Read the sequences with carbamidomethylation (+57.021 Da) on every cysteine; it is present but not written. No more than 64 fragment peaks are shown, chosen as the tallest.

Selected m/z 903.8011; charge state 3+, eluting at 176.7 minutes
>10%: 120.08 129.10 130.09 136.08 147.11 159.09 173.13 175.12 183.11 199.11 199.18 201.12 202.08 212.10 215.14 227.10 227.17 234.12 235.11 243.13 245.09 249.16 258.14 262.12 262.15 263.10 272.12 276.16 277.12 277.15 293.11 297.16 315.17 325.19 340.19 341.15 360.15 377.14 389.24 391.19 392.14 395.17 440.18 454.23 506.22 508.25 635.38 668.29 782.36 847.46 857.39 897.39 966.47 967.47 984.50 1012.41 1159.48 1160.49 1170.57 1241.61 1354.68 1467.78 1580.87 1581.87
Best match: LSNFDFEYLLLLAGEHPDFVLEK (99%)
PTMs: none; Chemical formula: C129H189N27O37; Theoretical neutral mass: 2708.3738 Da; Error: +2.8 ppm; Intensity explained: 46%; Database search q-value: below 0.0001; Measured neutral mass: 2708.381 Da; Stretches of unproven order: L1-S2, F4-L9, G14-E15, P17-D18, F19-V20
Peaks accounted for: 120.08 [immonium F]; 129.10 [y1-H2O]; 130.09 [y1-NH3]; 136.08 [immonium Y]; 147.11 [y1]; 173.13 [a2]; 183.11 [b2-H2O]; 201.12 [b2]; 258.14 [y2-H2O]; 276.16 [y2]; 297.16 [b3-H2O]; 315.17 [b3]; 360.15 [internal PDF]; 377.14 [internal NFD]; 389.24 [y3]; 392.14 [internal DFE]; 395.17 [internal AGEH]; 440.18 [internal FEY]; 635.38 [y5]; 847.46 [y7]; 984.50 [y8]; 1170.57 [y10]; 1241.61 [y11]; 1354.68 [y12]; 1467.78 [y13]; 1580.87 [y14]; 1581.87 [y14 iso1]
Probably mixed in: NPEIQTLLNDAPELFDYLDDESR, charge 3, m/z 903.10; its peaks: 175.12 [y1]; 212.10 [b2]; 262.15 [y2]; 341.15 [b3]; 391.19 [y3]; 454.23 [b4]; 506.22 [y4]; 897.39 [y7]; 1012.41 [y8]; 1159.48 [y9]

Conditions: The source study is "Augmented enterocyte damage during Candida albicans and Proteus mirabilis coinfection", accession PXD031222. Species listed for the study: Candida albicans and Proteus mirabilis HI4320. Proteolysis: trypsin. Data acquired on Q Exactive HF.